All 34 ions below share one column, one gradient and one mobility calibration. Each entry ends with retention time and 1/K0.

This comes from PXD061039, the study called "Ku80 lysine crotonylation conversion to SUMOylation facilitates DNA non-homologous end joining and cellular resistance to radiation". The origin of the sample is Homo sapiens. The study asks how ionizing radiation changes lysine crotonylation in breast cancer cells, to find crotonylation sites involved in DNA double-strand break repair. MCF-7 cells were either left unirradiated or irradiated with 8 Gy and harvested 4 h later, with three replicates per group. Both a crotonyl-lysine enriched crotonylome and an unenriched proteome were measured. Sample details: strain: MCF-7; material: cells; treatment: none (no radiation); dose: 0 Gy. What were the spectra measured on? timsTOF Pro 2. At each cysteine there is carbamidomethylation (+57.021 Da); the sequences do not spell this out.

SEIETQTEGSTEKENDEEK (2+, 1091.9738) RT 6.1 min; 1/K0 = 1.186
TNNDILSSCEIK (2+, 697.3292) RT 24.7 min; 1/K0 = 0.989
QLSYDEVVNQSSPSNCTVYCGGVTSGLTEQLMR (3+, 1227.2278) RT 66.7 min; 1/K0 = 1.099
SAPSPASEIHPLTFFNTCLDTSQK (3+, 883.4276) RT 63.0 min; 1/K0 = 1.019
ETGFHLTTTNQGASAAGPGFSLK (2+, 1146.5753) RT 42.1 min; 1/K0 = 1.280
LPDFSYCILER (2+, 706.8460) RT 59.9 min; 1/K0 = 1.017
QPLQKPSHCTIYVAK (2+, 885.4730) RT 8.9 min; 1/K0 = 1.175
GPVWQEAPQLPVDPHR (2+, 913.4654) RT 43.6 min; 1/K0 = 1.137
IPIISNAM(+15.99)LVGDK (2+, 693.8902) RT 63.1 min; 1/K0 = 0.987
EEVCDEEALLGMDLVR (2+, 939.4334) RT 67.2 min; 1/K0 = 1.133
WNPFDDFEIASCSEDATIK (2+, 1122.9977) RT 76.5 min; 1/K0 = 1.246
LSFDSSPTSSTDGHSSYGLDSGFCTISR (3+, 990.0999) RT 49.6 min; 1/K0 = 1.021
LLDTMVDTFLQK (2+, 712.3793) RT 70.1 min; 1/K0 = 1.004
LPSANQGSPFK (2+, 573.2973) RT 17.7 min; 1/K0 = 0.885
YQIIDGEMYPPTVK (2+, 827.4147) RT 46.3 min; 1/K0 = 1.094
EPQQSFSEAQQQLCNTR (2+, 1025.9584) RT 26.5 min; 1/K0 = 1.162
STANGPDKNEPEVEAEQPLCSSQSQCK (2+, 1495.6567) RT 17.6 min; 1/K0 = 1.330
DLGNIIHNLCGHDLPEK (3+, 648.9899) RT 49.4 min; 1/K0 = 0.927
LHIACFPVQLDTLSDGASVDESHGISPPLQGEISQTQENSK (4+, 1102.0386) RT 69.4 min; 1/K0 = 1.080
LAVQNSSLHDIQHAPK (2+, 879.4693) RT 13.6 min; 1/K0 = 1.190
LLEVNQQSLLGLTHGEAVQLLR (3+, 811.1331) RT 74.9 min; 1/K0 = 1.099
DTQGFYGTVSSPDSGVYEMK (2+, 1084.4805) RT 47.4 min; 1/K0 = 1.211
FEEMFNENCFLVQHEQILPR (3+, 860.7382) RT 65.0 min; 1/K0 = 0.992
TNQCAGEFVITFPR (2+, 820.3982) RT 53.7 min; 1/K0 = 1.060
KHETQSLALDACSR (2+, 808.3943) RT 6.9 min; 1/K0 = 1.060
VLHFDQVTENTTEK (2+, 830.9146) RT 21.1 min; 1/K0 = 1.081
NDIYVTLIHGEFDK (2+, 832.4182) RT 52.0 min; 1/K0 = 1.111
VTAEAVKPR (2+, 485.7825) RT 0.8 min; 1/K0 = 0.877
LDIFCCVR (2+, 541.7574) RT 42.1 min; 1/K0 = 0.872
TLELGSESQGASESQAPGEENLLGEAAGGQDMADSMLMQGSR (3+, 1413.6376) RT 74.0 min; 1/K0 = 1.177
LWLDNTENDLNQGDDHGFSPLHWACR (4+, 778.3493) RT 63.8 min; 1/K0 = 0.980
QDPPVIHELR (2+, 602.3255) RT 18.0 min; 1/K0 = 0.949
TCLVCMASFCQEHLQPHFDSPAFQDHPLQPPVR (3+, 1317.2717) RT 60.0 min; 1/K0 = 1.217
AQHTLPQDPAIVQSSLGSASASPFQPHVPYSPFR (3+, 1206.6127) RT 62.9 min; 1/K0 = 1.131